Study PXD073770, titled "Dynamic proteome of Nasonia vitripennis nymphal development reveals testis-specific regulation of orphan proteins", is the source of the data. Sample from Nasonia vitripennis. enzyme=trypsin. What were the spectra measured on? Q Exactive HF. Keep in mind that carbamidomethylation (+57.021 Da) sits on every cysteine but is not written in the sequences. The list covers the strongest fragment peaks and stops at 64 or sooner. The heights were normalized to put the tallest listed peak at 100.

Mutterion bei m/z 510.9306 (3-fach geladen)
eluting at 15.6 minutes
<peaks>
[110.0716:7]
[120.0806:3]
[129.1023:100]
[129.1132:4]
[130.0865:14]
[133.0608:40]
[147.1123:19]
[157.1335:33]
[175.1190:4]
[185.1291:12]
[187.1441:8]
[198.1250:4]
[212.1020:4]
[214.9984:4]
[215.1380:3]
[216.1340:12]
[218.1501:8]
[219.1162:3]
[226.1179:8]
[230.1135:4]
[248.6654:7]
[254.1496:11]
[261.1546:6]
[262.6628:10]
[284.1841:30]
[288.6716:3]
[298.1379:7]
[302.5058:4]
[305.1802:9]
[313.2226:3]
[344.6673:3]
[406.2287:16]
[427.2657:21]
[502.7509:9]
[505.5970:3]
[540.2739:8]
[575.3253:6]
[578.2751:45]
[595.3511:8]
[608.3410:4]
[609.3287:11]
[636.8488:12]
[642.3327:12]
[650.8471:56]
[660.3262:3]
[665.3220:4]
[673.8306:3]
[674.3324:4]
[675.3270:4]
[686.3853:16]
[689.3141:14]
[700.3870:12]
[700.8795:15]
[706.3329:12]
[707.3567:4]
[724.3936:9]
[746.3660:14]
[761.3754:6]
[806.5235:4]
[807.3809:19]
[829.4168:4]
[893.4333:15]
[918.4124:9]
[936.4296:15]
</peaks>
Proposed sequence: ALKNPAETQGDTSAK
How sure: 0.99
Molecular formula: C63H107N19O25
Error: +0.9 ppm
Intensity explained: 52%
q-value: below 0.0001
Observed mass: 1529.770 Da
Order not fixed by the main ion series: A1-L2, G10-D11
Fragment matches: y1-18 = 129.1023, y1-17 = 130.0865, y1 = 147.1123, a2 = 157.1335, b2 = 185.1291, y2 = 218.1501, b5-17^2 = 254.1496, b5^2 = 262.6628, internal PAE = 298.1379, y3 = 305.1802, b3 = 313.2226, y7-18^2 = 344.6673, y4 = 406.2287, b4 = 427.2657, y6 = 578.2751, b6 = 595.3511, y13-17^2 = 665.3220, y13^2 = 673.8306, y13^2+i = 674.3324, y7-17 = 689.3141, y7 = 706.3329, b7 = 724.3936, y8 = 807.3809, y9-18 = 918.4124, y9 = 936.4296